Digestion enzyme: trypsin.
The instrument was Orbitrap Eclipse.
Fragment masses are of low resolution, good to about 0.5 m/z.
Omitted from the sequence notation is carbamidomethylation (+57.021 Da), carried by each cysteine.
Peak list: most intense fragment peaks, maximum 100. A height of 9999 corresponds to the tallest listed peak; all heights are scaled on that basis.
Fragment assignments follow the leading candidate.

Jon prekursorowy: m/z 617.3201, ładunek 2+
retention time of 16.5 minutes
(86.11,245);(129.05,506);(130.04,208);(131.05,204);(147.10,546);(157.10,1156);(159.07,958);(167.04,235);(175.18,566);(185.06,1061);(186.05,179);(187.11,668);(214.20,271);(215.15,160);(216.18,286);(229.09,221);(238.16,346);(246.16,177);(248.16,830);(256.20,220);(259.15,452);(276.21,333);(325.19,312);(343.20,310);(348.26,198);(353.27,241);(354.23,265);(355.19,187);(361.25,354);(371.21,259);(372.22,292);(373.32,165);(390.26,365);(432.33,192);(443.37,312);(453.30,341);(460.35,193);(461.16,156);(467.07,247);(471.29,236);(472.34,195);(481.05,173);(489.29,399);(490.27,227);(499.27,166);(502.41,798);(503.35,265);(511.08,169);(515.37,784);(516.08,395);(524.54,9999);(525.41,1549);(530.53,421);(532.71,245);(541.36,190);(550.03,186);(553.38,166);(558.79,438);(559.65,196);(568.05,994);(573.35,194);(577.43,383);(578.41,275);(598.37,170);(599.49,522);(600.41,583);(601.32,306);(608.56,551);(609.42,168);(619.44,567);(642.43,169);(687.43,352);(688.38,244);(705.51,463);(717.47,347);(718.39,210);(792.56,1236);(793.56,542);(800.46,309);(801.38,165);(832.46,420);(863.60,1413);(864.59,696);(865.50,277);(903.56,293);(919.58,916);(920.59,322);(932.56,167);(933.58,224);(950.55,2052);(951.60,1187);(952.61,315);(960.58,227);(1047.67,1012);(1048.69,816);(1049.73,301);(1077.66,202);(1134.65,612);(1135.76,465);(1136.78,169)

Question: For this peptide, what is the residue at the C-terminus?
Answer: The residue is lysine (K).

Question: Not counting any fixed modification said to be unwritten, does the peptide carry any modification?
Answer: No.

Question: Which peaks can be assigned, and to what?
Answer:
mz,ion
147.10,y1 +K
248.16,y2 +T
361.25,y3 +I
577.43,y5 +SE
705.51,y6 +Q
792.56,y7 +S
863.60,y8 +A
950.55,y9 +S
1047.67,y10 +P
524.54,y10++
1134.65,y11 +S
568.05,y11++
187.11,b2 +VS
371.21,b4 +PS
687.43,y6-H2O
933.58,y9-NH3
159.07,a2
256.20,a3
86.11,imm(L/I)
793.56,y7 isotope
864.59,y8 isotope
951.60,y9 isotope
1048.69,y10 isotope
1135.76,y11 isotope

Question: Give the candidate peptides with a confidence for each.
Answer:
* VSPSASQSEITK (confidence 0.99)

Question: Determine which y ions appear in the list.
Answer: y1, y2, y3, y5, y6, y7, y8, y9, y10 and y11.

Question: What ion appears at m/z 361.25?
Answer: Ion: y3. m/z: 361.25. Corresponds to the last 3 residues (ITK), charge 1+.

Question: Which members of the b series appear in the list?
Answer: b2 and b4.

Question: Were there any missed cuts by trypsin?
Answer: It has none.